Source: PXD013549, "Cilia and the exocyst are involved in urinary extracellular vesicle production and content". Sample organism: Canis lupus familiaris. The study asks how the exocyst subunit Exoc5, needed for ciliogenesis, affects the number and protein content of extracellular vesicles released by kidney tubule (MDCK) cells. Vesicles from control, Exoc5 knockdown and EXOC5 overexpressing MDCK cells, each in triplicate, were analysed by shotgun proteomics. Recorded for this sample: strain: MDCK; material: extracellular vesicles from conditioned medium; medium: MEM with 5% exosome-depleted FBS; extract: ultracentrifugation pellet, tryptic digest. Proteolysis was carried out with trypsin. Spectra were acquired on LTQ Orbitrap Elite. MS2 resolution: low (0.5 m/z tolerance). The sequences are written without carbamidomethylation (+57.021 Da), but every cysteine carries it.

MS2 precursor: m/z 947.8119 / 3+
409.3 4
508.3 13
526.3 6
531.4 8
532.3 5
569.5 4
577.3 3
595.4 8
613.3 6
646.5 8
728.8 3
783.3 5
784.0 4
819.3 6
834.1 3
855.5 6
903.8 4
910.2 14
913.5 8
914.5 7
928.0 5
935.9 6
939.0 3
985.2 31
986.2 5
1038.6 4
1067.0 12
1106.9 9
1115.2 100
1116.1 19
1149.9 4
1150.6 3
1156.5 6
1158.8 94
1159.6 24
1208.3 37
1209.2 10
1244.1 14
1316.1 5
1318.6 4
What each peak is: 531.4 (y5+), 646.5 (y6+), 783.3 (y7+), 1038.6 (y10+), 569.5 (y11++), 819.3 (y16++), 985.2 (y19++), 1067.0 (y20++), 1115.2 (y21++), 1158.8 (y22++), 1208.3 (y23++), 910.2 (y27+++), 526.3 (b7+), 613.3 (b8+), 1318.6 (b14+), 409.3 (b6-H2O+), 508.3 (b7-H2O+), 595.4 (b8-H2O+), 855.5 (b10-H2O+)
Best match: GGPGSAVSPYPSFNPSSDVAALHN(+0.98)AITVK
Conf.: fairly confident, 85%
Close rivals: something else (doubtful, 15%)
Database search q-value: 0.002